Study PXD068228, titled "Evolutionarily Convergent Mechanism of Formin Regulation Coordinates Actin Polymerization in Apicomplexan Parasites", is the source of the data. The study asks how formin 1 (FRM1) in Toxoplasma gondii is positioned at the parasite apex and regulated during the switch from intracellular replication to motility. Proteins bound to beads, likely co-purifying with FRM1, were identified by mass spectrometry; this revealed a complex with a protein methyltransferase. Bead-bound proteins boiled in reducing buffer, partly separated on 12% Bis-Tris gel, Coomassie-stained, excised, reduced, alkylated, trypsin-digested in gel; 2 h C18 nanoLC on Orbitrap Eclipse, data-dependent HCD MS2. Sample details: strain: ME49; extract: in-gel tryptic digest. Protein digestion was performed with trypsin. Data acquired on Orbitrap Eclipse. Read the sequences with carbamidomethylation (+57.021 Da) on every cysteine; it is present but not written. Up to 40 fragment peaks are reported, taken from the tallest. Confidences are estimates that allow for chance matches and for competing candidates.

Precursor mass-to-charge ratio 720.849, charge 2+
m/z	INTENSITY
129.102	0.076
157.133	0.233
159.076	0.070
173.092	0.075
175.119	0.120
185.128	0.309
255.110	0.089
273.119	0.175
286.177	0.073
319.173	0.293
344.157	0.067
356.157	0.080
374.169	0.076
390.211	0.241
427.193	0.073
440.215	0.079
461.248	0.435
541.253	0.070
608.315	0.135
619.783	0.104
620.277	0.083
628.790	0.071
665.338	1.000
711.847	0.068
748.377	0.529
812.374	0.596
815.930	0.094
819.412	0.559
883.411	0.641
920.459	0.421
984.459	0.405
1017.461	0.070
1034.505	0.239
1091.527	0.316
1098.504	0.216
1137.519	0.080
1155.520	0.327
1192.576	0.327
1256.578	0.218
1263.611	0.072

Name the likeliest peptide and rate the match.
LATGNTAM[Oxidation]GFAAGSR
Est. probability: 99%
Other possibilities: none close

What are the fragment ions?
665.338 is y7, 883.411 is y9, 812.374 is y8, 819.412 is y9-64, 748.377 is y8-64, 461.248 is y5, 920.459 is y10-64, 984.459 is y10, 1192.576 is y13-64, 1155.520 is y12, 1091.527 is y12-64, 185.128 is b2, 319.173 is y3, 390.211 is y4, 1034.505 is y11-64, 157.133 is a2, 1256.578 is y13, 1098.504 is y11, 273.119 is TGN internal, 608.315 is y6, 175.119 is y1, 619.783 is y13-18(2+), 255.110 is TGN-18 internal, 620.277 is y13-17(2+), 1137.519 is y12-18, 440.215 is b5-17, 374.169 is TGNT internal, 173.092 is AT internal, 286.177 is b3, 1263.611 is y14-64, 628.790 is y13(2+), 159.076 is TG internal, 711.847 is prec-18(2+), 344.157 is ATGN internal

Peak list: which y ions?
y1, y3, y4, y5, y6, y7, y8, y9, y10, y11, y12 and y13.

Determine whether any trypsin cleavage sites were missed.
There are none.

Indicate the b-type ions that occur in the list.
b2 and b3.

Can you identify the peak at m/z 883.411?
m/z 883.411 is due to y9, that is, the last 9 residues (AMGFAAGSR), charge 1+.